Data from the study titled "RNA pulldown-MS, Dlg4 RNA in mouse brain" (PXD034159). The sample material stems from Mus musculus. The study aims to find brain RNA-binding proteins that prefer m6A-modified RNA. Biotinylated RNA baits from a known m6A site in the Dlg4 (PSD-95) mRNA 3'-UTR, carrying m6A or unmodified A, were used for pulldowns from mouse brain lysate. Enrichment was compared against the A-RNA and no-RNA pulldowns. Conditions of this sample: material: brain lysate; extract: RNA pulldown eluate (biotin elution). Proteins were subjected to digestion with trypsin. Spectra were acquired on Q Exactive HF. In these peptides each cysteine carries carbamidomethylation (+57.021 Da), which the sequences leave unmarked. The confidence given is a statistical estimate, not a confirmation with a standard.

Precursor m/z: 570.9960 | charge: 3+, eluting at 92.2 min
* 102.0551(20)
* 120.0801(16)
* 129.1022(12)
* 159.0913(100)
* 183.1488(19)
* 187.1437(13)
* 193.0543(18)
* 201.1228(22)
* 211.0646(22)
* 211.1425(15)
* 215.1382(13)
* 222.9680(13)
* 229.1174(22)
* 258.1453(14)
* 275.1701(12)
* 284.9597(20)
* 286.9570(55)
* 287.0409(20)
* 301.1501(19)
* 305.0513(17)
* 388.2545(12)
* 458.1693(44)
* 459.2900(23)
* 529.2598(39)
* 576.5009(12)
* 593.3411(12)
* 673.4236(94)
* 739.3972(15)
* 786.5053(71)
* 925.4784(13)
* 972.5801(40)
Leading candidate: VETAQPLWITLALQK
Confidence in the match: 99%
Mods: none
Formula: C80H131N19O22
Calculated monoisotopic mass: 1709.9716 Da
Mass error: -3.2 ppm
Intensity explained: 70%
Backbone bonds with an ion: 8 of 14
Protein match: Capping protein-inhibiting regulator of actin dynamics (Cracd, Q5PR69)
Protein's organism: Mus musculus
Precursor neutral mass: 1709.966 Da
Fragment matches: 102.0551 -> imm E | 129.1022 -> y1-H2O | 159.0913 -> imm W | 183.1488 -> internal-PL-CO | 187.1437 -> internal-IT-CO | 201.1228 -> a2 | 211.1425 -> internal-PL | 215.1382 -> internal-IT | 229.1174 -> b2 | 258.1453 -> y2-NH3 | 275.1701 -> y2 | 301.1501 -> internal-TAQ | 388.2545 -> y3 | 459.2900 -> y4 | 529.2598 -> b5 | 673.4236 -> y6 | 739.3972 -> b7 | 786.5053 -> y7 | 925.4784 -> b8 | 972.5801 -> y8